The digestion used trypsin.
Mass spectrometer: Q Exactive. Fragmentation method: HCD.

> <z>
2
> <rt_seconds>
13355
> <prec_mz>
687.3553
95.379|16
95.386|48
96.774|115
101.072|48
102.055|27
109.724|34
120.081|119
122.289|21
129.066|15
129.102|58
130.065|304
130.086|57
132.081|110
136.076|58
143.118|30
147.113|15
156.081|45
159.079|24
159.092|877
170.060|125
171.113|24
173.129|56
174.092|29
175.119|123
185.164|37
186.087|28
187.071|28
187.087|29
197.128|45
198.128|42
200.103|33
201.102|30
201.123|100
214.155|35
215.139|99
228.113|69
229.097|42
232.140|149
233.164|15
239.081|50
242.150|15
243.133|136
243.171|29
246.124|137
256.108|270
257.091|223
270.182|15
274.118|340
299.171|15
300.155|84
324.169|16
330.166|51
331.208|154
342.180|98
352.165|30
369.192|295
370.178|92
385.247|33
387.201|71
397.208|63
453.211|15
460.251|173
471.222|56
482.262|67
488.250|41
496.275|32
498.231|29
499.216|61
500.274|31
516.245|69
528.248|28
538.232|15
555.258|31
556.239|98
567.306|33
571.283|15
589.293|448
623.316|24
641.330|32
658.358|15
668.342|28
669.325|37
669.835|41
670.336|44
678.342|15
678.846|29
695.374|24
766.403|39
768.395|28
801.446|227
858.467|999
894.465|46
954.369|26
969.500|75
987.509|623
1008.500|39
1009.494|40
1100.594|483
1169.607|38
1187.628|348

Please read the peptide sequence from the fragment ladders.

With a charge of 2+, the precursor at m/z 687.3553 amounts to 1372.696 Da as a neutral molecule.

y ions, from the C-terminus, starting at water plus a proton (19.018):
y1 175.119: +156.101 = R
y2 232.140: +57.021 = G
y3 331.208: +99.068 = V
y4 460.251: +129.043 = E
y5 589.293: +129.042 = a mass that would fit E
y7 801.446: +212.153 = a gap, perhaps L/I + V
y8 858.467: +57.021 = G
y9 987.509: +129.042 = E
y10 1100.594: +113.085 = L/I
y11 1187.628: +87.034 = S
From the last y ion up to MH+: 186.08 = W

b ions read from the N-terminal end; the starting point is a proton (1.007):
b2 274.118: +273.111 = a gap, perhaps S + W
b3 387.201: +113.083 = L/I
b4 516.245: +129.044 = E

These singly charged ions give only part of the sequence: WSLEG(212.153 Da)(129.042 Da)EVGR. Leu and Ile weigh the same, so both are written L.

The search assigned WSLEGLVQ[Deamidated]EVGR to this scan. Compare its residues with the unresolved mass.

212.153: LV, 212.152 by calculation
129.042: Q[Deamidated], 129.043 by calculation
Calculated mass 1372.699 Da; observed 1372.696 Da.

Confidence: confident, 99%
Fragment annotation:
175.12,y1
232.14,y2
331.21,y3
460.25,y4
589.29,y5
801.45,y7
858.47,y8
987.51,y9
1100.59,y10
1187.63,y11
274.12,b2
387.20,b3
516.25,b4
571.28,y5-18
969.50,y9-18
1169.61,y11-18
256.11,b2-18
369.19,b3-18
498.23,b4-18
555.26,b5-18
668.34,b6-18
246.12,a2
488.25,a4
678.85,precursor-17^2+
143.12,GL-28 internal
159.08,EG-28 internal
171.11,GL internal
173.13,SL-28 internal
187.07,EG internal
201.12,SL internal
215.14,LE-28 internal
243.13,LE internal
270.18,GLV internal
300.16,LEG internal
330.17,SLE internal
102.06,E immonium
159.09,W immonium